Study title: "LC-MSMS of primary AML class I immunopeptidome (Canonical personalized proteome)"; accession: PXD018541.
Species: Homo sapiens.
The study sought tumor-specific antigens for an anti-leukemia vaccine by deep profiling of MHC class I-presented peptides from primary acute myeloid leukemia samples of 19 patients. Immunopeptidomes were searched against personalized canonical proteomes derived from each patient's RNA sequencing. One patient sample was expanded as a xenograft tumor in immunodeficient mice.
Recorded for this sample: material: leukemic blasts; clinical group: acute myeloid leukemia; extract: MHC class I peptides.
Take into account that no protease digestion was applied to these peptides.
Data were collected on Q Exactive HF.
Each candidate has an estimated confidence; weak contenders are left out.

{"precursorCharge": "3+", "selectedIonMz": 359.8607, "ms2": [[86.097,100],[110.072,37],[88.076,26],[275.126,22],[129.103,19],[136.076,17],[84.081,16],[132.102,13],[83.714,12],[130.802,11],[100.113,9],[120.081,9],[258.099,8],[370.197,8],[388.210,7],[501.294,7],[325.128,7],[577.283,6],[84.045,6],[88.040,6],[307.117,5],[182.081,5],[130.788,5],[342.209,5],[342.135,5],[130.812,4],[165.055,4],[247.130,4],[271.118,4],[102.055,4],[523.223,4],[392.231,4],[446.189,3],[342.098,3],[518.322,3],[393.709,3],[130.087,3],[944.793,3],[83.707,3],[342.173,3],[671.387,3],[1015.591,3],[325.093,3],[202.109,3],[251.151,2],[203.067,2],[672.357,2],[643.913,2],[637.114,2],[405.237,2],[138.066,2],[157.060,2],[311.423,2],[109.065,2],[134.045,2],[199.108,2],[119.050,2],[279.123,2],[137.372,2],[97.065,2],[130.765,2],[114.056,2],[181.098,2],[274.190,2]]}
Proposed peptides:
1. HHILKSDDL, very high, 99%
Mods: none
Calculated monoisotopic mass: 1076.5615 Da
Precursor mass error: -1.1 ppm
Intensity explained: 51%
Cleavages seen: 5 of 8
Species: Homo sapiens
Measured neutral mass: 1076.560 Da
Ion assignments:
ion	m/z
immonium K-NH3	84.081
immonium L/I	86.097
immonium D	88.040
immonium H	110.072
y1	132.102
b2++	138.066
int. SD	203.067
y2	247.130
b4++	251.151
b2	275.126
b3-H2O	370.197
b3	388.210
int. KSDD	446.189
b4	501.294
y5	577.283
y6-H2O	672.357